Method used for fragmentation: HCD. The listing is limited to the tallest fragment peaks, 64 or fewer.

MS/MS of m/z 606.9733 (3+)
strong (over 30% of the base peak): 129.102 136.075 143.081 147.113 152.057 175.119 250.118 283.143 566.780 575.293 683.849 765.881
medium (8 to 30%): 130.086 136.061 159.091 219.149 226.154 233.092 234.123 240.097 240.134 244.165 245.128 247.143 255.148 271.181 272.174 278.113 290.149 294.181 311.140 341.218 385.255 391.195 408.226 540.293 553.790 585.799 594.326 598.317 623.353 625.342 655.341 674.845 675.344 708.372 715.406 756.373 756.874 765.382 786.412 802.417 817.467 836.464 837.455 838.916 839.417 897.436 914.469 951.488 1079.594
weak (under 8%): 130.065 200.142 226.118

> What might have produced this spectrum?
[+43.0058]-VFYGTEKDKNSVNFK
Match probability: 0.99

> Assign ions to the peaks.
129.102 is y1-H2O+, 130.086 is y1-NH3+, 136.075 is imm Y, 143.081 is b1+, 147.113 is y1+, 290.149 is b2+, 294.181 is y2+, 391.195 is y3-NH3+, 408.226 is y3+, 540.293 is y9++, 594.326 is y5+, 655.341 is y11++, 674.845 is y12-H2O++, 675.344 is y12-NH3++, 683.849 is y12++, 708.372 is y6+, 756.373 is y13-H2O++, 756.874 is y13-NH3++, 765.382 is y13++, 765.881 is y13++ M+1, 836.464 is y7+, 838.916 is y14++, 839.417 is y14++ M+1, 951.488 is y8+, 1079.594 is y9+

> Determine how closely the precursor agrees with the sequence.
The error is +1.8 ppm, given a calculated m/z of 606.9722.

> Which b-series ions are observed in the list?
b1 and b2.